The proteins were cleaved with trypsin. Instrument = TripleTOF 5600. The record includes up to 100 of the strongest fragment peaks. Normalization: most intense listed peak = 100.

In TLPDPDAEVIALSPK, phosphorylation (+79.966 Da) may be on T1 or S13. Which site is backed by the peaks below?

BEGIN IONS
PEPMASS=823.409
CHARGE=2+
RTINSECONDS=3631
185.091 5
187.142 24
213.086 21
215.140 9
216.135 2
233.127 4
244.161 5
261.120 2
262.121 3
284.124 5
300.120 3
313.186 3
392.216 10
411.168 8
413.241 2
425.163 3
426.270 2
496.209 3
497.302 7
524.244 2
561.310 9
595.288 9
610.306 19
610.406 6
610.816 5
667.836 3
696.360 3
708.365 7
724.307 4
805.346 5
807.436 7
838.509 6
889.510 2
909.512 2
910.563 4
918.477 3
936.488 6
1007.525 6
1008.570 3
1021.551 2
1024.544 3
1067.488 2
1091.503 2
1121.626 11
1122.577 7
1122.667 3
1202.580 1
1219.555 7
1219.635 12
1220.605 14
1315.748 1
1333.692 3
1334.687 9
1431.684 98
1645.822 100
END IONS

A fit to y5 at 595.288, y11²⁺ at 610.306 and y13 at 1431.684 is obtained with S13 and not with T1. The site is S13, that is, TLPDPDAEVIALS[+79.9663]PK.

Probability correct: 0.99
Fragment matches: 1645.82 = parent, 1431.68 = y13, 187.14 = a2, 610.31 = y11²⁺, 1121.63 = y11-H3PO4, 561.31 = y11-H3PO4²⁺, 595.29 = y5, 215.14 = b2, 411.17 = y3, 807.44 = y7, 708.37 = y6, 1122.58 = b11, 497.30 = y5-H3PO4, 936.49 = y8, 838.51 = y8-H3PO4, 1007.53 = y9, 284.12 = internal PDA, 244.16 = y2, 496.21 = internal PDPDA, 313.19 = y3-H3PO4, 918.48 = y8-H2O, 1333.69 = y13-H3PO4, 413.24 = internal AEVI, 426.27 = y4-H3PO4, 524.24 = y4, 1202.58 = y11-NH3